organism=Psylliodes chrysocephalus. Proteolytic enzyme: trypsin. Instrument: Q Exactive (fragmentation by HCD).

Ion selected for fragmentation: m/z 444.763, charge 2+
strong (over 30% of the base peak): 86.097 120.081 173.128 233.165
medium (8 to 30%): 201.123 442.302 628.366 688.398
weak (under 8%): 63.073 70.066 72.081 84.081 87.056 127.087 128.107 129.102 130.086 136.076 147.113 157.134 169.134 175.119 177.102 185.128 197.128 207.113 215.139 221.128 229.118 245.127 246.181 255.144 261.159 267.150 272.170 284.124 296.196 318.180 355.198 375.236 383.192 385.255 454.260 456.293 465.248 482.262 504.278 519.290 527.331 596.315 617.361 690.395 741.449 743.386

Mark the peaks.
y1 = 147.11, y2 = 246.18, y4 = 442.30, y6 = 628.37, y7 = 741.45, b2 = 261.16, b3 = 318.18, y1-H2O = 129.10, y1-NH3 = 130.09, a2 = 233.17, int. PV-CO = 169.13, int. PV = 197.13, int. GEP = 284.12, int. PVV = 296.20, int. GEPV = 383.19, imm. P = 70.07, imm. V = 72.08, imm. K-NH3 = 84.08, imm. L/I = 86.10, imm. F = 120.08

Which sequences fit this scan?
FLGEPVVK
Posterior probability: 0.95
Close rivals: none in contention

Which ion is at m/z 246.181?
At m/z 246.181: y2, corresponding to the last 2 residues (VK), charge 1+.

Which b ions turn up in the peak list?
b2 and b3.

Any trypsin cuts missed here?
Missed sites: 0.

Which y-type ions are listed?
y1, y2, y4, y6 and y7.